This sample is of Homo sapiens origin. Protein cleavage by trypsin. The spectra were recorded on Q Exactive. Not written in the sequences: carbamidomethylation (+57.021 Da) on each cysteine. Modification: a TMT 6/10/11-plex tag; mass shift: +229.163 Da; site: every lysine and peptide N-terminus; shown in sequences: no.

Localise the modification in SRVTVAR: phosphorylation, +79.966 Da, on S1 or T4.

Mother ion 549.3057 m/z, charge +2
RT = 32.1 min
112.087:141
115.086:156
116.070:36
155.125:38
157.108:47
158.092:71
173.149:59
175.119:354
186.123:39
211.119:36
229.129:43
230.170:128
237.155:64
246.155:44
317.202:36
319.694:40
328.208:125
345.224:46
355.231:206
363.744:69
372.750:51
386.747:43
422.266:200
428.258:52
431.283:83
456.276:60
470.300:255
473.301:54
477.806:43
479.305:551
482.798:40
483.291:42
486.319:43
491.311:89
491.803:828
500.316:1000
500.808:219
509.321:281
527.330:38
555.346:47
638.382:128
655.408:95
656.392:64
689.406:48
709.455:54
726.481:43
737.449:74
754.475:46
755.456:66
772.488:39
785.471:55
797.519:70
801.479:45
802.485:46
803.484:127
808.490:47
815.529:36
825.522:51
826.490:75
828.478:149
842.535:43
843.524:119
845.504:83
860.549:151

Site: T4. Peptide: SRVT[Phospho]VAR. T4, not S1, is consistent with b1 at 317.202 and b2 at 473.301.

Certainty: 99%
Fragment ions:
500.316: parent-H3PO4^2
175.119: y1
112.087: Imm-R-NH3
230.170: whole tag
328.208: b4-H3PO4^2
655.408: b4-H3PO4
158.092: y1-NH3
456.276: b2-NH3
473.301: b2
428.258: y4-H3PO4
555.346: b3-NH3
157.108: y1-H2O
754.475: b5-H3PO4
345.224: y3
246.155: y2
229.129: y2-NH3
527.330: y5-H3PO4
317.202: b1